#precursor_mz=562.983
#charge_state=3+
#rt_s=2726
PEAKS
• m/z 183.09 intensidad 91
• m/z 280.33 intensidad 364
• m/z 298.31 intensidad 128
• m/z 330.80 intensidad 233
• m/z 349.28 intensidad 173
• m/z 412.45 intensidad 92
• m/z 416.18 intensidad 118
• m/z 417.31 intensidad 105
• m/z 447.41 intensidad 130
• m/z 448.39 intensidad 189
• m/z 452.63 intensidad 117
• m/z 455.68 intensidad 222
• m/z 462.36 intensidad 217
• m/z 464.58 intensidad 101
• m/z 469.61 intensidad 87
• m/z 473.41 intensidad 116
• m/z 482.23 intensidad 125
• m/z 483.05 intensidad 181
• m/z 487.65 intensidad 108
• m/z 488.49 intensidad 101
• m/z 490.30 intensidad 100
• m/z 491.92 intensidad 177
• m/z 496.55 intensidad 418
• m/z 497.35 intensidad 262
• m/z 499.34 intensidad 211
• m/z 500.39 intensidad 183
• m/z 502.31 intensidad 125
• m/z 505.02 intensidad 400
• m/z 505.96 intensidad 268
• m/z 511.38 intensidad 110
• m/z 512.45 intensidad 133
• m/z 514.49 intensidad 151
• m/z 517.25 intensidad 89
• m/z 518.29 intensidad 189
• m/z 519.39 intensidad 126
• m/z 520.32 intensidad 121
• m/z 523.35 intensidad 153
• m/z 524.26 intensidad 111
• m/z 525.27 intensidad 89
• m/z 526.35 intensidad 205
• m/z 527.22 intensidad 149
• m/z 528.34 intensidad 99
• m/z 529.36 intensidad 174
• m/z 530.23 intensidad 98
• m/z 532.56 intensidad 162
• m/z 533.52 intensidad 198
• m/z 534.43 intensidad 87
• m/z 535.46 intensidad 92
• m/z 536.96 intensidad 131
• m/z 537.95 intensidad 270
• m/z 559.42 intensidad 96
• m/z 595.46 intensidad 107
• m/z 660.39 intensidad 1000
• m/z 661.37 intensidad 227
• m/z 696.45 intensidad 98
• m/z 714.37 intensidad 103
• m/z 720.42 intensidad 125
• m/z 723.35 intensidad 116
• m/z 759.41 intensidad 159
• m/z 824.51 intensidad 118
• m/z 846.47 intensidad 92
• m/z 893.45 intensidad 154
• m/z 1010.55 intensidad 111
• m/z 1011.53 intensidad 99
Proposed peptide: QIEKLTGASVTPISSR
Estimated probability: 0.99
Formula: C72H127N21O25
Calculated mass: 1685.9312 Da
Share of listed intensity explained: 27%
Bond coverage: 8 of 15
Protein: Polyhydroxyalkanoate granule-associated protein GA2 (PP_5007, Q88D21)
Organism: Pseudomonas putida
Neutral mass: 1685.927 Da
Residues the ladder does not order: Q1-I2, E3-K4, L5-A8, S14-R16
Assignments:
m/z 349.28: y_3
m/z 462.36: y_4
m/z 559.42: y_5
m/z 280.33: y_5++
m/z 660.39: y_6
m/z 759.41: y_7
m/z 846.47: y_8
m/z 723.35: y_14++
m/z 499.34: b_4
m/z 514.49: b_10++
m/z 696.45: b_6-NH3
m/z 661.37: y_6 isotope

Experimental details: Sample species: Pseudomonas putida KT2440. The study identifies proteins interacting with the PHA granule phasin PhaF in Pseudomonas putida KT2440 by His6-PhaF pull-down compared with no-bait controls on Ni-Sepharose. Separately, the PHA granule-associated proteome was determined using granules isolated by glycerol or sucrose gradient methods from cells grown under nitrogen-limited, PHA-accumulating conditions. Conditions of this sample: strain: KT2440; material: soluble cell lysate, Ni-Sepharose eluate; treatment: His6-PhaF bait pull-down; medium: M63 nitrogen-limited minimal medium with 15 mM sodium octanoate; time: 24 hours; extract: Ni-Sepharose affinity elution. enzyme=trypsin. Instrument used: LTQ Orbitrap Velos. Fragmentation used: CID. Fragment m/z values are accurate only to about 0.5.